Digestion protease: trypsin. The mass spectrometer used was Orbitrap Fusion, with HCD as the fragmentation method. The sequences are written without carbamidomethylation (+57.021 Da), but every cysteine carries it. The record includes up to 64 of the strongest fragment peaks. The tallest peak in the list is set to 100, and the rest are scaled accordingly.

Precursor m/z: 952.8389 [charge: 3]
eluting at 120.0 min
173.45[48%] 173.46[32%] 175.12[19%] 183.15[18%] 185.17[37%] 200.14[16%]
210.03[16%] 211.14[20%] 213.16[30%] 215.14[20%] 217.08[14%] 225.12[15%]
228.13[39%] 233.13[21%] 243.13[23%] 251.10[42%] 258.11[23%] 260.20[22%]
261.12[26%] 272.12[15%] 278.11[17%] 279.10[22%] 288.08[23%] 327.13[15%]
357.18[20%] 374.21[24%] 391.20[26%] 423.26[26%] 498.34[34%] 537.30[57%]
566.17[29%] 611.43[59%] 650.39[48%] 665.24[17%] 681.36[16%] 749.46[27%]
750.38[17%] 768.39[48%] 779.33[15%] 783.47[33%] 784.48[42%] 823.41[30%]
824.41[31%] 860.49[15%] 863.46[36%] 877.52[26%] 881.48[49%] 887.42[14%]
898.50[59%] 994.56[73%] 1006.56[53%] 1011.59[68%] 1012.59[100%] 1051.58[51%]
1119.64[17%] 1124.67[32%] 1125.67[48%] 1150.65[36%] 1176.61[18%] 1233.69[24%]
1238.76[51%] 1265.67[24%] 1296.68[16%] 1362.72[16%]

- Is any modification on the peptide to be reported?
  None.

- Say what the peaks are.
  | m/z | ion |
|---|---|
| 260.20 | y2 |
| 423.26 | y3 |
| 537.30 | y4 |
| 650.39 | y5 |
| 749.46 | y6 |
| 877.52 | y7 |
| 1006.56 | y8 |
| 1119.64 | y9 |
| 1233.69 | y10 |
| 1362.72 | y11 |
| 213.16 | b2 |
| 681.36 | b6 |
| 768.39 | b7 |
| 881.48 | b8 |
| 994.56 | b9 |
| 1051.58 | b10 |
| 1150.65 | b11 |
| 1265.67 | b12 |
| 860.49 | y7-NH3 |
| 750.38 | b7-H2O |
| 863.46 | b8-H2O |
| 185.17 | a2 |
| 272.12 | int GVD |
| 357.18 | int ENL |
| 391.20 | int INY |

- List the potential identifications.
  VLETTHSLIGVDTQENLEQVINYIK
Match confidence: very high, 99%

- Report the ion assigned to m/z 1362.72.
  m/z 1362.72 represents y11, namely the last 11 residues (ENLEQVINYIK), charge 1+.